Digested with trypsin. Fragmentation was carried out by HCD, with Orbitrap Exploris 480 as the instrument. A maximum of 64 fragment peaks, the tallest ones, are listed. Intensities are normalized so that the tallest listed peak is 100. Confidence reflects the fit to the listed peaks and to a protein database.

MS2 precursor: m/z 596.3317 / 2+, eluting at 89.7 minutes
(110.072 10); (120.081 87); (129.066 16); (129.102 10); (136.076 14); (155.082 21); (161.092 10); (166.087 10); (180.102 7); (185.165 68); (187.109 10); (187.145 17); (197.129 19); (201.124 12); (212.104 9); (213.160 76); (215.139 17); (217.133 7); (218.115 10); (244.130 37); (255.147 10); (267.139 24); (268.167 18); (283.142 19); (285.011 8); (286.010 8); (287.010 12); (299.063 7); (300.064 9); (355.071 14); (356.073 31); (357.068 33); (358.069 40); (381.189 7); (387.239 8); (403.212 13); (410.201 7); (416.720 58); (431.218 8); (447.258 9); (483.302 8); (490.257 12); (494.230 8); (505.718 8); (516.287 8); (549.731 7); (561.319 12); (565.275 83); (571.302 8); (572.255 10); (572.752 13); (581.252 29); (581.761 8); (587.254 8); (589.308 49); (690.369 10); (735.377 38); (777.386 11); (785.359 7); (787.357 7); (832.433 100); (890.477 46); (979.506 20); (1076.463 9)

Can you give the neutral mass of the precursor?
1190.649 Da, i.e. (m/z − 1.00728) × 2.

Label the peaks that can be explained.
- imm(H), 110.07
- imm(F), 120.08
- y1-H2O, 129.07
- int PG, 155.08
- a2, 185.17
- b2, 213.16
- y2, 244.13
- int PGL, 268.17
- y5^2, 283.14
- y3, 381.19
- y8^2, 416.72
- y9^2, 490.26
- y5, 565.28
- int PGLPSH, 589.31
- y7, 735.38
- y8, 832.43
- y9, 979.51

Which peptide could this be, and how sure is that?
VIFPGLPSHPQ
Confidence: secure, 99%